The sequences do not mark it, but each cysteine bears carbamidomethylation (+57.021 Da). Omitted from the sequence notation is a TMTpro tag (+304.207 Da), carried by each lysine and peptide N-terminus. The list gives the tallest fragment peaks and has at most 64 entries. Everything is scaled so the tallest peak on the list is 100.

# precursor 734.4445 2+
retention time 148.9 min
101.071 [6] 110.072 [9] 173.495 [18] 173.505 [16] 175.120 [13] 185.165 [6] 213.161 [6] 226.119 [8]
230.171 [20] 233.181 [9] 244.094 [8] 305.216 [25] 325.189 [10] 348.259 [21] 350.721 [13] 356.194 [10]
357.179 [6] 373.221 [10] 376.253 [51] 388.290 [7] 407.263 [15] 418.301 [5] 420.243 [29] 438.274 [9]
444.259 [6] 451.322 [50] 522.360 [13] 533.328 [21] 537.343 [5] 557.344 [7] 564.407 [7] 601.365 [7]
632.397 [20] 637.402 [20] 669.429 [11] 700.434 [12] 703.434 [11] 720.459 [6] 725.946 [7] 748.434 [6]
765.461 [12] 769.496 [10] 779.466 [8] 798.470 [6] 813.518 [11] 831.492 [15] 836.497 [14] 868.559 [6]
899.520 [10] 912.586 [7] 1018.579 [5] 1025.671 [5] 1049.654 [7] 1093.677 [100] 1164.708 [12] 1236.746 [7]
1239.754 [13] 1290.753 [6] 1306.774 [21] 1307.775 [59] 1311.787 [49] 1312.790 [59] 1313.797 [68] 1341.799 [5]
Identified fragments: y1 +K (451.322), y2 +W (637.402), y3 +Q (765.461), y4 +A (836.497), b1 +D (420.243), b2 +L (533.328), b3 +V (632.397), b4 +A (703.434), b5 +Q (831.492), y3-NH3 (748.434), imm. Q (101.071), cleaved tag (305.216)
Candidate peptides:
1. DLVAQWK [confident]
Bonds covered: 6 of 6
Source protein: Elongin-A (Eloa, Q8CB77)
Location: 67-73
Neutral mass: 1466.874 Da
Order taken from the database: none
Probable second peptide in the scan: APQVLVLAPTR [z=2] - y1 (175.120), y3 (373.221), y4 (444.259), y5 (557.344), b3 (601.365), b4 (700.434), y7 (769.496), b5 (813.518), b6 (912.586), b7 (1025.671), y10 (1093.677)

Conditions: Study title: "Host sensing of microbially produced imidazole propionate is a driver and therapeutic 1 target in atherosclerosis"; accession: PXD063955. Sample source (organism): Mus musculus. Proteins were digested with trypsin. Fragmentation was carried out by HCD, with Orbitrap Fusion as the instrument.